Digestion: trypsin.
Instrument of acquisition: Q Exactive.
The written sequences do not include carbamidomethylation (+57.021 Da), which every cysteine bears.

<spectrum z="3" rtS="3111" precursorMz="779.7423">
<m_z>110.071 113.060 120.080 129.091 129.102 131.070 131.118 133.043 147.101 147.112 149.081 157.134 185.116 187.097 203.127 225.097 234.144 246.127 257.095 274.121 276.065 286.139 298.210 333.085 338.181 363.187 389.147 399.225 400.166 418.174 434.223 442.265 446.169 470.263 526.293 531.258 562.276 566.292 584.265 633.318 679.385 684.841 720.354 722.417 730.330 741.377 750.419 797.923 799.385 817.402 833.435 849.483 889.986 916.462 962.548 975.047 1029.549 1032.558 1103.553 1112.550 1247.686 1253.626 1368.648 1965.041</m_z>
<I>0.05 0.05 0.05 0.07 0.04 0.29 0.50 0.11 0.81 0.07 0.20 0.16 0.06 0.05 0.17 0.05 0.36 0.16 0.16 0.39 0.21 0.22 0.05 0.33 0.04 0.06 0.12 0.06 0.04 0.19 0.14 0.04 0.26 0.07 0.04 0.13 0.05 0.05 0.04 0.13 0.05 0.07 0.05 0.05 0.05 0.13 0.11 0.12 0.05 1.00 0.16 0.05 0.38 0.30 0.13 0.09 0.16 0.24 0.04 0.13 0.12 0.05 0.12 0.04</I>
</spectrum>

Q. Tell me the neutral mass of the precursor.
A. Neutral mass: 2336.205 Da; formula: (m/z − 1.00728) × 3.

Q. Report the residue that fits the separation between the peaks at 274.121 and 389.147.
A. gap=115.026; residue=aspartate (D); residue mass=115.027

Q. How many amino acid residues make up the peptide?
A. It contains 23 residues.

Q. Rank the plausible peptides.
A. ICDGILALLDSHLVPSAGAAESK (firm)

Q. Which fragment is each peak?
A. 817.402 (y9+) | 274.121 (b2+) | 889.986 (y18++) | 234.144 (y2+) | 333.085 (int. CDG) | 916.462 (y10+) | 446.169 (b4+) | 1032.558 (y21++) | 286.139 (int. DGI) | 276.065 (int. CD) | 418.174 (a4+) | 1029.549 (y11+) | 246.127 (a2+) | 833.435 (y17++) | 434.223 (y4+) | 633.318 (y7+) | 741.377 (y15++) | 1112.550 (y22++) | 389.147 (b3+) | 797.923 (y16++) | 1368.648 (y14+) | 133.043 (imm(C(cam))) | 975.047 (y20++) | 147.112 (y1+) | 684.841 (y14++) | 363.187 (y3+) | 399.225 (int. DGIL) | 1253.626 (y13+) | 562.276 (y6+) | 720.354 (y8+) | 225.097 (int. SH) | 298.210 (int. ILA) | 110.071 (imm(H)) | 799.385 (y9-H2O+) | 129.102 (y1-H2O+) | 1103.553 (y22-H2O++) | 338.181 (int. SHL)

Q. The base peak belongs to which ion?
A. m/z 817.402 = y9+; the last 9 residues (PSAGAAESK), charge 1+.

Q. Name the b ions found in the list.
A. b2, b3 and b4.

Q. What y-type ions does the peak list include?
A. y1, y2, y3, y4, y6, y7, y8, y9, y10, y11, y13, y14, y15, y16, y17, y18, y20, y21 and y22.

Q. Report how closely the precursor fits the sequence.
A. With a calculated m/z of 779.7421, the error comes to +0.2 ppm.